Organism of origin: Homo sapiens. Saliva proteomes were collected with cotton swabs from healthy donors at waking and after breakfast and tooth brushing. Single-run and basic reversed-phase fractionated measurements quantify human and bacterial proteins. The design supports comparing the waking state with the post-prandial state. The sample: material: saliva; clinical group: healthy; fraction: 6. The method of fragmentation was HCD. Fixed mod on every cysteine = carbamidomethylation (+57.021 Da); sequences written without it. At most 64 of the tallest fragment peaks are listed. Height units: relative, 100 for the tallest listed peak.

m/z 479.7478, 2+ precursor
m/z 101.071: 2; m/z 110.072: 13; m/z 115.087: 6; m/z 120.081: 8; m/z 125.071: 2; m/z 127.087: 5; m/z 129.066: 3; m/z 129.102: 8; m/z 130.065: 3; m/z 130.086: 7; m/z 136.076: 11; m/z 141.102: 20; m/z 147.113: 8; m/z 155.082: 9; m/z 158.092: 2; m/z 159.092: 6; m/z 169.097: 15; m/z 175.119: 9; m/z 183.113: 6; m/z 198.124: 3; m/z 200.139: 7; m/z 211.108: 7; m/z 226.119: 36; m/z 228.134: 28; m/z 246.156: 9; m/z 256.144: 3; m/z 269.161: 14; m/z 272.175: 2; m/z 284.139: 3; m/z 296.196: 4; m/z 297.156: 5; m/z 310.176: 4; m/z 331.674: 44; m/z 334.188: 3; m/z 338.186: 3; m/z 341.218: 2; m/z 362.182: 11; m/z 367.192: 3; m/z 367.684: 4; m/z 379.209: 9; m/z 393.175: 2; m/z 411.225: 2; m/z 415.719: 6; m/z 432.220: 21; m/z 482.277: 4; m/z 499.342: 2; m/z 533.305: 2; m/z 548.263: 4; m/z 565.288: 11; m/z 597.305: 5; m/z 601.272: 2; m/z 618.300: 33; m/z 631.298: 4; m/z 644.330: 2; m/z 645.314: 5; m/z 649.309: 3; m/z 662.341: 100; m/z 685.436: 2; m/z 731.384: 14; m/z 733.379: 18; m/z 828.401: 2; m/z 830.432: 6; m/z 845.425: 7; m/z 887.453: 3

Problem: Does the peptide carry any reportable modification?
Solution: No, there is none to report.

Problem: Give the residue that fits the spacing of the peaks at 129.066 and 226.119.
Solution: The residue matching the gap of 97.053 is proline (P), residue mass 97.053.

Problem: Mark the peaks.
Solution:
101.071: a2
120.081: imm. F
127.087: int GP-CO
129.066: b2
141.102: int PA-CO
155.082: int GP
158.092: y1-NH3
159.092: imm. W
169.097: int PA
175.119: y1
198.124: a3
226.119: b3
256.144: int PW-CO
269.161: a4
284.139: int PW
297.156: b4
331.674: y5²⁺
362.182: y3-NH3
367.192: y6²⁺
379.209: y3
415.719: y7²⁺
548.263: y4-NH3
565.288: y4
645.314: y5-NH3
662.341: y5
733.379: y6
830.432: y7
887.453: y8

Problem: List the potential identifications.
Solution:
#1 AGPAPWGFR	99%